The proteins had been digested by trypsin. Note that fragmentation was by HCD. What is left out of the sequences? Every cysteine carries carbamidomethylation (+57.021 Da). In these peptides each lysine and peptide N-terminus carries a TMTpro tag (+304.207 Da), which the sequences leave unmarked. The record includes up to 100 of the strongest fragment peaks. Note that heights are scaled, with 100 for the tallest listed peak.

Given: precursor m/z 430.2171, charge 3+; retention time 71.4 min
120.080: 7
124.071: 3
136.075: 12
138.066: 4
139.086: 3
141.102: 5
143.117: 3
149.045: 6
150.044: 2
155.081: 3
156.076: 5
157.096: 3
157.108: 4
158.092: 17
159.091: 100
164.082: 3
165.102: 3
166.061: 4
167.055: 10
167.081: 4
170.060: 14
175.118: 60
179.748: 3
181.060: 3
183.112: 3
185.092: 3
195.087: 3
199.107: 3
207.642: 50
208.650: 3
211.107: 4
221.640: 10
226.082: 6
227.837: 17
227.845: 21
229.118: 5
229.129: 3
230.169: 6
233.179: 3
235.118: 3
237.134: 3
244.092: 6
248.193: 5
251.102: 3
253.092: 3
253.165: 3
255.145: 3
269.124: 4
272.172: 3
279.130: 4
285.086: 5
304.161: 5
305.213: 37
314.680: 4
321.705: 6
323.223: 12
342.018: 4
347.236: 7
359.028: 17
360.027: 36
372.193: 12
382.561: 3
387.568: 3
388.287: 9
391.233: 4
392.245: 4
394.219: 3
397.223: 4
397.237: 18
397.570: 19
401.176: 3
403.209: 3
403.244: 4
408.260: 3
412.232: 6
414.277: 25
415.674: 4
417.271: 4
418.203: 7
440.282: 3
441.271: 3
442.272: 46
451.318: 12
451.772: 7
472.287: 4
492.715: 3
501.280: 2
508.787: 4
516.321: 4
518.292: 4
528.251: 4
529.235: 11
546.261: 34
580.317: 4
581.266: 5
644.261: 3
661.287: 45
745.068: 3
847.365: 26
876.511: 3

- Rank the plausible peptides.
  HWDQNER
Confidence in the match: 99%

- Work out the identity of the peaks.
  157.108 (y1-H2O); 158.092 (y1-NH3); 159.091 (W immonium); 175.118 (y1); 221.640 (b1 2+); 244.092 (internal-DQ); 304.161 (y2); 305.213 (tag ion); 314.680 (b2 2+); 372.193 (b3 2+); 401.176 (y3-NH3); 414.277 (a1); 415.674 (y6-NH3 2+); 418.203 (y3); 442.272 (b1); 528.251 (y4-H2O); 529.235 (y4-NH3); 546.261 (y4); 644.261 (y5-NH3); 661.287 (y5); 847.365 (y6)

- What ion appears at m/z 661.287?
  The ion at m/z 661.287 is y5, corresponding to the last 5 residues (DQNER), charge 1+.